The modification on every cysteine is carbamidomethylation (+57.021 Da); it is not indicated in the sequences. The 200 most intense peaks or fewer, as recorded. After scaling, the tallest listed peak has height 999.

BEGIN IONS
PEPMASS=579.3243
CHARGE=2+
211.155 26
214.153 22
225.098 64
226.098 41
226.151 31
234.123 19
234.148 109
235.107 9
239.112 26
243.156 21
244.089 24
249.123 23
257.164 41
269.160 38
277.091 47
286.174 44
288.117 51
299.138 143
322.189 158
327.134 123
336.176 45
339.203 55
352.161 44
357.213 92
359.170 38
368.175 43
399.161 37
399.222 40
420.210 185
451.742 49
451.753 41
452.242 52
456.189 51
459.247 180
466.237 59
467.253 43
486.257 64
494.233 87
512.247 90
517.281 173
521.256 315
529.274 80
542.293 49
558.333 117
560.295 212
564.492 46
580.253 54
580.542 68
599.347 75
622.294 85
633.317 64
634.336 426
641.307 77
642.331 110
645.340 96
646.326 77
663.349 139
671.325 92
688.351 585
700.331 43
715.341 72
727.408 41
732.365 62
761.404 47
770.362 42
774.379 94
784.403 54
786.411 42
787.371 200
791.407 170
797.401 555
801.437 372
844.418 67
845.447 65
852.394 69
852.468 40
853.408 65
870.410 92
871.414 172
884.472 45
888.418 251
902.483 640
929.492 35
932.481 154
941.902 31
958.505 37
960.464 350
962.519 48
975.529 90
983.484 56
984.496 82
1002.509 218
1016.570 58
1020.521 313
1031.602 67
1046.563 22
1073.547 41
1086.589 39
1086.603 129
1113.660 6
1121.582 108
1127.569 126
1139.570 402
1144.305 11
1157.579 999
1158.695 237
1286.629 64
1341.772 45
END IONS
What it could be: {"AAITIQTHFR": "99%"}
Molecular formula: C52H84N16O14
Monoisotopic mass: 1156.6353 Da
Precursor error: -1.1 ppm
Matched intensity: 22%
Bonds covered: 7 of 9
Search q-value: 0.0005
Species: Mus musculus
Precursor neutral mass: 1156.634 Da
Residues the ladder does not order: A2-I3, F9-R10
Labelled peaks: y_7 at 902.483; y_5 at 688.351; y_6 at 801.437; y_4 at 560.295; y_3 at 459.247; y_2 at 322.189; y_9 at 1086.603; y_5-NH3 at 671.325; b_4 at 357.213; b_4-H2O at 339.203; y_6-NH3 at 784.403; y_7(2+) M+1 at 452.242; y_7(2+) at 451.742; y_7-H2O at 884.472; int(AIT) at 286.174

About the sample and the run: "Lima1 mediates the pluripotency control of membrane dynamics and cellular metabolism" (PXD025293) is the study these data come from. Species: Mus musculus. Proximity-biotinylated lysates (1 mg) digested with LysC/trypsin; biotinylated peptides enriched with anti-biotin antibody beads; C18 Stage tips; nanoElute C18 90 min gradient; timsTOF Pro positive mode PASEF. The proteins had been digested by trypsin. Note that the instrument was timsTOF Pro. Peaks come from MaxQuant's processed lists, in which most multiply charged fragments are given as 1+.